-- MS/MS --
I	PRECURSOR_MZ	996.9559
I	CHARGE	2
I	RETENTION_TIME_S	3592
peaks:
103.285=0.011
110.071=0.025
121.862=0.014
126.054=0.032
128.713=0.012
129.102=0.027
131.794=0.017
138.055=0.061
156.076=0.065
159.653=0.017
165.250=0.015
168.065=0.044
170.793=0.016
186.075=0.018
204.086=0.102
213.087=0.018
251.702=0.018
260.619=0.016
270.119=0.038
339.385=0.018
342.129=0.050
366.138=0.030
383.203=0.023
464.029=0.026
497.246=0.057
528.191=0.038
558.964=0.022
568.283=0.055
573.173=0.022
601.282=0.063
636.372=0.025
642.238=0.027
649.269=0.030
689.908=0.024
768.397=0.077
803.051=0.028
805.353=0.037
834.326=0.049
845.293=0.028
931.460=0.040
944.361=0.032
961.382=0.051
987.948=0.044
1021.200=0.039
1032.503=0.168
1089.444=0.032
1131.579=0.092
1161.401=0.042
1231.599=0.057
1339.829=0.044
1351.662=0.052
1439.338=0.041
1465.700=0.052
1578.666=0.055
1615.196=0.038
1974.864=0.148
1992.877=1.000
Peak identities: 110.071 is imm(H); 156.076 is y1; 213.087 is b2; 270.119 is y2; 342.129 is b3; 383.203 is y3; 497.246 is y4; 528.191 is b5; 568.283 is y5; 642.238 is b6; 768.397 is y7; 845.293 is b8-17; 931.460 is y8; 944.361 is b9-17; 961.382 is b9; 987.948 is p-18^2; 1032.503 is y9; 1131.579 is y10; 1351.662 is y12; 1465.700 is y13; 1992.877 is p
Interpretation: PDEGENGYVTYSIANLNH (prob. 99%)
PTMs: none
Chemical formula: C86H125N23O32
Calculated mass: 1991.8861 Da
Precursor mass error: +5.6 ppm
Share of listed intensity explained: 61%
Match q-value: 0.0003
From protein: FAT atypical cadherin 1 (FAT1, A0A3Q1M5W5)
Organism: Bos taurus
Observed mass: 1991.897 Da
Stretches of unproven order: P1-D2, G4-E5, G7-Y8, S12-I13

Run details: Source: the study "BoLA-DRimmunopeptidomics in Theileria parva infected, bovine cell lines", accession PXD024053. Organism of origin: Bos taurus. Protease digestion: not performed.